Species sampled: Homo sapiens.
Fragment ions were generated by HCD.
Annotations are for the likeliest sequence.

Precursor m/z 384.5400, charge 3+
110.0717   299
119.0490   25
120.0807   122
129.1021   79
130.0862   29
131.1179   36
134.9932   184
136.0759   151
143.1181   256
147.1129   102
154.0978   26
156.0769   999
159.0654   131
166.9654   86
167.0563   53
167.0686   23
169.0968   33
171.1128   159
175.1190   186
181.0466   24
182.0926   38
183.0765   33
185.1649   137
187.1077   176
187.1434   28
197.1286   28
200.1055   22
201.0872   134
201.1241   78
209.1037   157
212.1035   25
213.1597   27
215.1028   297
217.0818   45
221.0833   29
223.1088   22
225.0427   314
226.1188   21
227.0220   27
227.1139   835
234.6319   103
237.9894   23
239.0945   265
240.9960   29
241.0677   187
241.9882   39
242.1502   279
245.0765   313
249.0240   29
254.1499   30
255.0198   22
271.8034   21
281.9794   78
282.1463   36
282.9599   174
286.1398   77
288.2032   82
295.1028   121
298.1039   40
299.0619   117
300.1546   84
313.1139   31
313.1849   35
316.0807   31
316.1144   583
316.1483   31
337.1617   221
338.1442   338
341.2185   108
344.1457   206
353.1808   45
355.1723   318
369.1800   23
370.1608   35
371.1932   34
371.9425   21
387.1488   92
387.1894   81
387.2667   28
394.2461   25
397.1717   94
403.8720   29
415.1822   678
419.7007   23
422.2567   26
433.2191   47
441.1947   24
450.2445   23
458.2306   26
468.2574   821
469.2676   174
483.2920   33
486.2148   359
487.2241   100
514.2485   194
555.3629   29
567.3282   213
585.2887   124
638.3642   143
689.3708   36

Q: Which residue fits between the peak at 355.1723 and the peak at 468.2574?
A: The spacing of 113.0851 matches leucine or isoleucine (L/I), whose residue mass is 113.0841.

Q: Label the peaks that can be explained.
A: 156.0769 y1; 227.1139 y2; 355.1723 y3; 468.2574 y4; 234.6319 y4^2+; 567.3282 y5; 638.3642 y6; 215.1028 b2; 344.1457 b3; 415.1822 b4; 514.2485 b5; 585.2887 b6; 209.1037 y2-18; 337.1617 y3-18; 338.1442 y3-17; 450.2445 y4-18; 226.1188 y4-17^2+; 397.1717 b4-18; 187.1077 a2; 316.1483 a3; 387.1894 a4; 143.1181 int(AV-28); 171.1128 int(AV); 183.0765 int(EA-18); 185.1649 int(VL-28); 201.0872 int(EA); 213.1597 int(VL); 217.0818 int(DE-28); 242.1502 int(LQ); 245.0765 int(DE); 282.1463 int(EAV-18); 298.1039 int(DEA-18); 300.1546 int(EAV); 313.1849 int(LQA); 316.1144 int(DEA); 341.2185 int(VLQ); 371.1932 int(EAVA); 110.0717 Imm-H

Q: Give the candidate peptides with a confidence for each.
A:
1. VDEAVAVLQAH (prob. 99%)

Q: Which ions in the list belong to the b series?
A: b2, b3, b4, b5 and b6.